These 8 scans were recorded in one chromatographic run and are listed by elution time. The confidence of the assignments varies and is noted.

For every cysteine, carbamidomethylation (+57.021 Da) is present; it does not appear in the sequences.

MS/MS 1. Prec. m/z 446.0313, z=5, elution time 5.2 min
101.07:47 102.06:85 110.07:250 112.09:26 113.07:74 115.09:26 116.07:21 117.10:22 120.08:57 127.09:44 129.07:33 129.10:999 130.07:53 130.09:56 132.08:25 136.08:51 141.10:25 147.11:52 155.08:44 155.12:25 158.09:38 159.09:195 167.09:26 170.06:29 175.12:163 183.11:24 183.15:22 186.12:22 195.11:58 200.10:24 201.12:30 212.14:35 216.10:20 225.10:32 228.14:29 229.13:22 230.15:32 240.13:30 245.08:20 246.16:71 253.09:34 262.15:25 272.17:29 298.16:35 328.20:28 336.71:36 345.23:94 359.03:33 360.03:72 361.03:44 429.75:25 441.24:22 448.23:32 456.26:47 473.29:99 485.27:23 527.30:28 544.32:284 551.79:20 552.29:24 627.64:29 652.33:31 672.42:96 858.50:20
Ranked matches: {"TKVQDHSKAEDEWKAQVAR": "firm"}
Modifications: none | Backbone bonds with an ion: 10 of 18 | From protein: Nuclear mitotic apparatus protein 1 (NUMA1, Q14980)
Peak annotations:
101.07 47 imm(Q)
102.06 85 imm(E)
110.07 250 imm(H)
112.09 26 imm(R-NH3)
113.07 74 unassigned
115.09 26 unassigned
116.07 21 unassigned
117.10 22 unassigned
120.08 57 unassigned
127.09 44 unassigned
129.07 33 unassigned
129.10 999 unassigned
130.07 53 unassigned
130.09 56 unassigned
132.08 25 unassigned
136.08 51 unassigned
141.10 25 unassigned
147.11 52 unassigned
155.08 44 unassigned
155.12 25 unassigned
158.09 38 y1-NH3
159.09 195 imm(W)
167.09 26 unassigned
170.06 29 unassigned
175.12 163 y1
183.11 24 unassigned
183.15 22 unassigned
186.12 22 unassigned
195.11 58 unassigned
200.10 24 unassigned
201.12 30 unassigned
212.14 35 b2-H2O
216.10 20 unassigned
225.10 32 unassigned
228.14 29 unassigned
229.13 22 y2-NH3
230.15 32 b2
240.13 30 unassigned
245.08 20 unassigned
246.16 71 y2
253.09 34 unassigned
262.15 25 unassigned
272.17 29 unassigned
298.16 35 unassigned
328.20 28 y3-NH3
336.71 36 y6²⁺
345.23 94 y3
359.03 33 unassigned
360.03 72 unassigned
361.03 44 unassigned
429.75 25 y7²⁺
441.24 22 unassigned
448.23 32 unassigned
456.26 47 y4-NH3
473.29 99 y4
485.27 23 y8-H2O²⁺
527.30 28 y5-NH3
544.32 284 y5
551.79 20 y9²⁺
552.29 24 y14³⁺
627.64 29 unassigned
652.33 31 unassigned
672.42 96 y6
858.50 20 y7

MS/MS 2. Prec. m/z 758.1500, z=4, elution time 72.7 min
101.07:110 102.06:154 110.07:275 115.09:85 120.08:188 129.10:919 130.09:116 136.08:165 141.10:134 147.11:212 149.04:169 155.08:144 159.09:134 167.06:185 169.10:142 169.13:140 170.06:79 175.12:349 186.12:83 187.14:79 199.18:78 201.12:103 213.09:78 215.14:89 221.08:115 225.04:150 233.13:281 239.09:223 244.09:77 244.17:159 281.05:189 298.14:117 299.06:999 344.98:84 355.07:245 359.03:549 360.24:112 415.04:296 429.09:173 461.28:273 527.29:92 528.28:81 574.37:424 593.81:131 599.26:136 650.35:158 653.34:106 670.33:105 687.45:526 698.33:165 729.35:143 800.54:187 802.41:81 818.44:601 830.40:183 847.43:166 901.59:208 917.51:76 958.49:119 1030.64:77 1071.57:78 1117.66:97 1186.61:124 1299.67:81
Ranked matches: {"IREESNTKIDLPAEN[Deamidated]SNSETIIITGKR": "tentative", "IREESNTKIDLPAENSN[Deamidated]SETIIITGKR": "tentative"}
The doubt is over which residue is modified.
From protein: Vigilin (HDLBP, Q00341)
Peak annotations for the first candidate:
101.07 110 unassigned
102.06 154 imm(E)
110.07 275 unassigned
115.09 85 unassigned
120.08 188 unassigned
129.10 919 unassigned
130.09 116 unassigned
136.08 165 unassigned
141.10 134 unassigned
147.11 212 unassigned
149.04 169 unassigned
155.08 144 unassigned
159.09 134 unassigned
167.06 185 unassigned
169.10 142 unassigned
169.13 140 unassigned
170.06 79 unassigned
175.12 349 y1
186.12 83 unassigned
187.14 79 unassigned
199.18 78 unassigned
201.12 103 unassigned
213.09 78 unassigned
215.14 89 unassigned
221.08 115 unassigned
225.04 150 unassigned
233.13 281 unassigned
239.09 223 unassigned
244.09 77 unassigned
244.17 159 unassigned
281.05 189 unassigned
298.14 117 int PAE
299.06 999 unassigned
344.98 84 unassigned
355.07 245 unassigned
359.03 549 unassigned
360.24 112 y3
415.04 296 unassigned
429.09 173 unassigned
461.28 273 y4
527.29 92 b9-H2O²⁺
528.28 81 b4
574.37 424 y5
593.81 131 b10²⁺
599.26 136 unassigned
650.35 158 b11²⁺
653.34 106 unassigned
670.33 105 unassigned
687.45 526 y6
698.33 165 unassigned
729.35 143 b6
800.54 187 y7
802.41 81 unassigned
818.44 601 unassigned
830.40 183 b7
847.43 166 b15-H2O²⁺
901.59 208 y8
917.51 76 unassigned
958.49 119 b8
1030.64 77 unassigned
1071.57 78 b9
1117.66 97 y10
1186.61 124 b10
1299.67 81 unassigned

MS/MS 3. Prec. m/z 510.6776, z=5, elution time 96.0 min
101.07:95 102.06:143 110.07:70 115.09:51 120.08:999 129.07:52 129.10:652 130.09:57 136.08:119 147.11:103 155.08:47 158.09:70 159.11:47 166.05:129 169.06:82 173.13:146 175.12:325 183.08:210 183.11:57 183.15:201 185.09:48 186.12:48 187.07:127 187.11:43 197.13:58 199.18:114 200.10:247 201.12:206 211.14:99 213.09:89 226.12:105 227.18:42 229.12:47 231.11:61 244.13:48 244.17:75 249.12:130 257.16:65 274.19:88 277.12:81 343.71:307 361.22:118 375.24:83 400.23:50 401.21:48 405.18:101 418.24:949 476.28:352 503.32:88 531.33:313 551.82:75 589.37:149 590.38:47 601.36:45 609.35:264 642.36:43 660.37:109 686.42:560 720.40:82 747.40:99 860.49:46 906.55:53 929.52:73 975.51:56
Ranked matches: {"AQFEQLKDGKTTVKDLSELGSVR": "good"}
Modifications: none | Backbone bonds with an ion: 10 of 22 | From protein: Plectin (PLEC, Q15149)
Peak annotations:
101.07 95 imm(Q)
102.06 143 imm(E)
110.07 70 unassigned
115.09 51 unassigned
120.08 999 imm(F)
129.07 52 unassigned
129.10 652 unassigned
130.09 57 unassigned
136.08 119 unassigned
147.11 103 unassigned
155.08 47 unassigned
158.09 70 y1-NH3
159.11 47 unassigned
166.05 129 unassigned
169.06 82 unassigned
173.13 146 unassigned
175.12 325 y1
183.08 210 b2-NH3
183.11 57 unassigned
183.15 201 unassigned
185.09 48 unassigned
186.12 48 unassigned
187.07 127 unassigned
187.11 43 unassigned
197.13 58 unassigned
199.18 114 unassigned
200.10 247 b2
201.12 206 unassigned
211.14 99 unassigned
213.09 89 unassigned
226.12 105 int GSV-H2O
227.18 42 unassigned
229.12 47 unassigned
231.11 61 unassigned
244.13 48 int GSV
244.17 75 unassigned
249.12 130 unassigned
257.16 65 y2-NH3
274.19 88 y2
277.12 81 unassigned
343.71 307 unassigned
361.22 118 y3
375.24 83 unassigned
400.23 50 y4-H2O
401.21 48 y4-NH3
405.18 101 int QFE
418.24 949 y4
476.28 352 unassigned
503.32 88 unassigned
531.33 313 y5
551.82 75 unassigned
589.37 149 unassigned
590.38 47 unassigned
601.36 45 unassigned
609.35 264 unassigned
642.36 43 y6-H2O
660.37 109 y6
686.42 560 unassigned
720.40 82 unassigned
747.40 99 y7
860.49 46 y8
906.55 53 unassigned
929.52 73 unassigned
975.51 56 y9

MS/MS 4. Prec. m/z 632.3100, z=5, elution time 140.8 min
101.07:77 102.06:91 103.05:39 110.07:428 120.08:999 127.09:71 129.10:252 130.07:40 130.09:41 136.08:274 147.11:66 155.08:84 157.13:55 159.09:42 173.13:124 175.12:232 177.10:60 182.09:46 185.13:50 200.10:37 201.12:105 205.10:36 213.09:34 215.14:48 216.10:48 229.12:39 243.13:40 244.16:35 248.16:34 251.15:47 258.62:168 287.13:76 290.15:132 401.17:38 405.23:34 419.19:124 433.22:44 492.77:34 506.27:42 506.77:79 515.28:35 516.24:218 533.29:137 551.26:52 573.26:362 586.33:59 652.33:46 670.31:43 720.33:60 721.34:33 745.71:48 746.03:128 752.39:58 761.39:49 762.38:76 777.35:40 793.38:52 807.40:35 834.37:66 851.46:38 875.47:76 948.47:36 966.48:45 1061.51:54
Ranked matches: {"QALHSLELHYQAFLRDSQDAGGFGPEDR": "good"}
Modifications: none | Backbone bonds with an ion: 10 of 27 | From protein: Plectin (PLEC, Q15149)
Peak annotations:
101.07 77 a1
102.06 91 imm(E)
103.05 39 unassigned
110.07 428 imm(H)
120.08 999 imm(F)
127.09 71 int GP-CO
129.10 252 unassigned
130.07 40 unassigned
130.09 41 unassigned
136.08 274 imm(Y)
147.11 66 unassigned
155.08 84 int GP
157.13 55 int AL-CO
159.09 42 unassigned
173.13 124 int SL-CO
175.12 232 y1
177.10 60 int GF-CO
182.09 46 b2-H2O
185.13 50 int AL
200.10 37 b2
201.12 105 int SL
205.10 36 int GF
213.09 34 unassigned
215.14 48 int LE-CO
216.10 48 int SQ
229.12 39 unassigned
243.13 40 int LE
244.16 35 unassigned
248.16 34 unassigned
251.15 47 int LH
258.62 168 y4²⁺
287.13 76 y5²⁺
290.15 132 y2
401.17 38 y3-H2O
405.23 34 unassigned
419.19 124 y3
433.22 44 b4-NH3
492.77 34 unassigned
506.27 42 b9-H2O²⁺
506.77 79 b9-NH3²⁺
515.28 35 b9²⁺
516.24 218 y4
533.29 137 unassigned
551.26 52 unassigned
573.26 362 y5
586.33 59 unassigned
652.33 46 b11-NH3²⁺
670.31 43 unassigned
720.33 60 y6
721.34 33 unassigned
745.71 48 unassigned
746.03 128 unassigned
752.39 58 unassigned
761.39 49 b7-H2O
762.38 76 b7-NH3
777.35 40 y7
793.38 52 unassigned
807.40 35 unassigned
834.37 66 y8
851.46 38 unassigned
875.47 76 b8-NH3
948.47 36 unassigned
966.48 45 unassigned
1061.51 54 unassigned

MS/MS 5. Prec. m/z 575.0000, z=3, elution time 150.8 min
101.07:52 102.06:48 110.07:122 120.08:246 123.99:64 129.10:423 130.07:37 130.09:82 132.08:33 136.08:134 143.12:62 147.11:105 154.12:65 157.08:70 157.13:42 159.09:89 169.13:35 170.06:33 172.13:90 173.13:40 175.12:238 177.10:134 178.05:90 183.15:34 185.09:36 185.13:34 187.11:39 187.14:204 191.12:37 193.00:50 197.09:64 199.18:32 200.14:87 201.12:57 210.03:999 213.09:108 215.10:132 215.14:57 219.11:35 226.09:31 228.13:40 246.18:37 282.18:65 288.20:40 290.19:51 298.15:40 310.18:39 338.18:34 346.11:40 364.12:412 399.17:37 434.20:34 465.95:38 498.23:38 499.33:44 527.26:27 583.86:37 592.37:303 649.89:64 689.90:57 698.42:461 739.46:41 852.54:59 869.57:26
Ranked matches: {"[Acetyl]-ATIPDWKLQLLARR": "good"}
Modifications: acetylation on the N-terminus | Backbone bonds with an ion: 7 of 13 | From protein: Phostensin (PPP1R18, Q6NYC8)
Peak annotations:
101.07 52 imm(Q)
102.06 48 unassigned
110.07 122 unassigned
120.08 246 unassigned
123.99 64 unassigned
129.10 423 unassigned
130.07 37 unassigned
130.09 82 unassigned
132.08 33 unassigned
136.08 134 unassigned
143.12 62 unassigned
147.11 105 unassigned
154.12 65 unassigned
157.08 70 unassigned
157.13 42 unassigned
159.09 89 imm(W)
169.13 35 unassigned
170.06 33 unassigned
172.13 90 unassigned
173.13 40 unassigned
175.12 238 y1
177.10 134 unassigned
178.05 90 unassigned
183.15 34 unassigned
185.09 36 unassigned
185.13 34 unassigned
187.11 39 a2
187.14 204 unassigned
191.12 37 unassigned
193.00 50 unassigned
197.09 64 b2-H2O
199.18 32 unassigned
200.14 87 unassigned
201.12 57 unassigned
210.03 999 unassigned
213.09 108 unassigned
215.10 132 b2
215.14 57 unassigned
219.11 35 unassigned
226.09 31 unassigned
228.13 40 unassigned
246.18 37 unassigned
282.18 65 unassigned
288.20 40 unassigned
290.19 51 unassigned
298.15 40 unassigned
310.18 39 b3-H2O
338.18 34 unassigned
346.11 40 unassigned
364.12 412 unassigned
399.17 37 int PDW
434.20 34 unassigned
465.95 38 y11³⁺
498.23 38 unassigned
499.33 44 y8²⁺
527.26 27 int PDWK
583.86 37 y9-NH3²⁺
592.37 303 y9²⁺
649.89 64 y10²⁺
689.90 57 y11-NH3²⁺
698.42 461 y11²⁺
739.46 41 y6-NH3
852.54 59 y7-NH3
869.57 26 y7

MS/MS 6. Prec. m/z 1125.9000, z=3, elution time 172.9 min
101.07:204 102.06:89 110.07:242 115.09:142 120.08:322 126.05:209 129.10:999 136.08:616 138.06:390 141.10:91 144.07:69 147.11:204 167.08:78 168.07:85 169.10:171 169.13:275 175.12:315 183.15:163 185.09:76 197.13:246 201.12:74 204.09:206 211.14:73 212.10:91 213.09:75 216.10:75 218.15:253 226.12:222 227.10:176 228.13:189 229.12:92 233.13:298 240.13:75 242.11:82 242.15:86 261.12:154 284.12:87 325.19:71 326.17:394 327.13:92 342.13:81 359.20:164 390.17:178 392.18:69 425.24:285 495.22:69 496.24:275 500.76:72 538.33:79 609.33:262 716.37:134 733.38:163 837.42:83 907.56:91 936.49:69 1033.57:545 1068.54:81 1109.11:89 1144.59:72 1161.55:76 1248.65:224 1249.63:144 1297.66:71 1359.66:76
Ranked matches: {"IKFETNPEDSPADQ[Deamidated]TLIVQSQPVEVIYDAK": "speculative", "IKFETNPEDSPADQTLIVQ[Deamidated]SQPVEVIYDAK": "speculative", "IKFETNPEDSPADQTLIVQSQ[Deamidated]PVEVIYDAK": "speculative"}
The doubt is over which residue is modified.
From protein: Intermembrane lipid transfer protein VPS13C (VPS13C, Q709C8)
Peak annotations for the first candidate:
101.07 204 imm(Q)
102.06 89 imm(E)
110.07 242 unassigned
115.09 142 unassigned
120.08 322 imm(F)
126.05 209 unassigned
129.10 999 y1-H2O
136.08 616 imm(Y)
138.06 390 unassigned
141.10 91 unassigned
144.07 69 unassigned
147.11 204 y1
167.08 78 unassigned
168.07 85 unassigned
169.10 171 unassigned
169.13 275 unassigned
175.12 315 unassigned
183.15 163 unassigned
185.09 76 unassigned
197.13 246 unassigned
201.12 74 y2-NH3
204.09 206 unassigned
211.14 73 unassigned
212.10 91 unassigned
213.09 75 unassigned
216.10 75 unassigned
218.15 253 y2
226.12 222 unassigned
227.10 176 unassigned
228.13 189 unassigned
229.12 92 unassigned
233.13 298 unassigned
240.13 75 unassigned
242.11 82 unassigned
242.15 86 unassigned
261.12 154 unassigned
284.12 87 int PAD
325.19 71 int QPV
326.17 394 int PVE
327.13 92 unassigned
342.13 81 int PED
359.20 164 unassigned
390.17 178 unassigned
392.18 69 int IYD
425.24 285 unassigned
495.22 69 unassigned
496.24 275 y4
500.76 72 unassigned
538.33 79 int PVEVI
609.33 262 y5
716.37 134 b6-NH3
733.38 163 b6
837.42 83 unassigned
907.56 91 unassigned
936.49 69 unassigned
1033.57 545 y9
1068.54 81 unassigned
1109.11 89 unassigned
1144.59 72 y10-NH3
1161.55 76 b10
1248.65 224 y11
1249.63 144 unassigned
1297.66 71 unassigned
1359.66 76 y12-NH3

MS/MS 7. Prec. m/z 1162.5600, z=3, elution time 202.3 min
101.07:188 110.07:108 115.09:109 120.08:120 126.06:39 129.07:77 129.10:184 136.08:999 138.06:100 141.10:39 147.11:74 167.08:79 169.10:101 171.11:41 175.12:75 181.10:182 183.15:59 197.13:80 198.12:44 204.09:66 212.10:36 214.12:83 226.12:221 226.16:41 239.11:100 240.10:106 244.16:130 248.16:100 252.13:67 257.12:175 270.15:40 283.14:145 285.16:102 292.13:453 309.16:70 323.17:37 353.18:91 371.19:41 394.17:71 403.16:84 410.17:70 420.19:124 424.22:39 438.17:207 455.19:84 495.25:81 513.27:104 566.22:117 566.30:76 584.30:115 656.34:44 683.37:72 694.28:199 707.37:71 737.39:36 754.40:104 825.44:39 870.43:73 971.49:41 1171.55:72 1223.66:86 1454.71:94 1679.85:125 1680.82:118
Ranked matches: {"QYYQQ[Deamidated]PTATAAAVAAAAQPQPSVAETYYQTAPK": "speculative", "QYYQ[Deamidated]QPTATAAAVAAAAQPQPSVAETYYQTAPK": "speculative", "QYYQQPTATAAAVAAAAQ[Deamidated]PQPSVAETYYQTAPK": "speculative", "QYYQQPTATAAAVAAAAQPQPSVAETYYQTAPK selected as M+1": "speculative"}
Peak annotations for the first candidate:
101.07 188 a1
110.07 108 unassigned
115.09 109 unassigned
120.08 120 unassigned
126.06 39 unassigned
129.07 77 unassigned
129.10 184 y1-H2O
136.08 999 imm(Y)
138.06 100 unassigned
141.10 39 int AP-CO
147.11 74 y1
167.08 79 unassigned
169.10 101 int AP
171.11 41 int AV
175.12 75 unassigned
181.10 182 unassigned
183.15 59 unassigned
197.13 80 unassigned
198.12 44 int QP-CO
204.09 66 unassigned
212.10 36 unassigned
214.12 83 int AAA
226.12 221 int QP
226.16 41 y2-H2O
239.11 100 unassigned
240.10 106 unassigned
244.16 130 y2
248.16 100 unassigned
252.13 67 int PTA-H2O
257.12 175 unassigned
270.15 40 int PTA
283.14 145 unassigned
285.16 102 int AAAA
292.13 453 b2
309.16 70 unassigned
323.17 37 int PQP
353.18 91 unassigned
371.19 41 int PTAT
394.17 71 unassigned
403.16 84 unassigned
410.17 70 unassigned
420.19 124 unassigned
424.22 39 unassigned
438.17 207 b3-NH3
455.19 84 b3
495.25 81 unassigned
513.27 104 int PTATAA
566.22 117 b4-NH3
566.30 76 unassigned
584.30 115 unassigned
656.34 44 unassigned
683.37 72 unassigned
694.28 199 b5-H2O
707.37 71 y6
737.39 36 unassigned
754.40 104 unassigned
825.44 39 unassigned
870.43 73 y7
971.49 41 y8
1171.55 72 y10
1223.66 86 unassigned
1454.71 94 y13
1679.85 125 y15
1680.82 118 unassigned

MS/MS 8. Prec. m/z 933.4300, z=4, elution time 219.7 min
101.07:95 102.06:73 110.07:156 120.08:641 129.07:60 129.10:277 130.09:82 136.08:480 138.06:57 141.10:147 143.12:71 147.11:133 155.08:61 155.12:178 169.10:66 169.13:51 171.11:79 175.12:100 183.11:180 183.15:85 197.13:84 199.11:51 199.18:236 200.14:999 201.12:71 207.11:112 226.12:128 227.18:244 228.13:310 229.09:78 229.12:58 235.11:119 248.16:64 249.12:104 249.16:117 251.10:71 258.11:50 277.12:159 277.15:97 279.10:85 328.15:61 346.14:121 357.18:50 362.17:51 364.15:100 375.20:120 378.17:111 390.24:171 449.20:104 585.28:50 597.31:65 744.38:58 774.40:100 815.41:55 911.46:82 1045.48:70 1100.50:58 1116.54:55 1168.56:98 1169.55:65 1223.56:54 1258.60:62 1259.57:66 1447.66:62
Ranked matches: {"NIFESFVDYVAVEQLDGDN[Deamidated]KYDAGEHGLQEAEK": "fair", "NIFESFVDYVAVEQ[Deamidated]LDGDNKYDAGEHGLQEAEK": "speculative"}
The doubt is over which residue is modified.
From protein: Ubiquitin carboxyl-terminal hydrolase 7 (USP7, Q93009)
Peak annotations for the first candidate:
101.07 95 imm(Q)
102.06 73 imm(E)
110.07 156 imm(H)
120.08 641 imm(F)
129.07 60 int AG
129.10 277 y1-H2O
130.09 82 y1-NH3
136.08 480 imm(Y)
138.06 57 unassigned
141.10 147 unassigned
143.12 71 int VA-CO
147.11 133 y1
155.08 61 unassigned
155.12 178 unassigned
169.10 66 unassigned
169.13 51 unassigned
171.11 79 int VA
175.12 100 unassigned
183.11 180 unassigned
183.15 85 unassigned
197.13 84 unassigned
199.11 51 unassigned
199.18 236 unassigned
200.14 999 a2
201.12 71 int VE-CO
207.11 112 int SF-CO
226.12 128 unassigned
227.18 244 unassigned
228.13 310 b2
229.09 78 unassigned
229.12 58 int VE
235.11 119 int SF
248.16 64 unassigned
249.12 104 int FE-CO
249.16 117 unassigned
251.10 71 int DY-CO
258.11 50 int EQ
277.12 159 int FE
277.15 97 unassigned
279.10 85 int DY
328.15 61 unassigned
346.14 121 int FES-H2O
357.18 50 int VEQ
362.17 51 int FVD
364.15 100 int FES
375.20 120 b3
378.17 111 int VDY
390.24 171 unassigned
449.20 104 int SFVD
585.28 50 unassigned
597.31 65 unassigned
744.38 58 unassigned
774.40 100 y7
815.41 55 unassigned
911.46 82 y8
1045.48 70 y19²⁺
1100.50 58 y20-H2O²⁺
1116.54 55 unassigned
1168.56 98 y11
1169.55 65 unassigned
1223.56 54 y22²⁺
1258.60 62 unassigned
1259.57 66 unassigned
1447.66 62 y26²⁺

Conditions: The sample analysed here came from Homo sapiens. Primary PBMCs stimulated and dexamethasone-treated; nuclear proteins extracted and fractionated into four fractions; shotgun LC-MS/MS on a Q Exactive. The sample: material: peripheral blood mononuclear cells; treatment: inflammatory stimulation plus dexamethasone; extract: nuclear proteins; method: Q Exactive LC-MS/MS. Peptides were generated by digestion with trypsin. Dissociation method: HCD.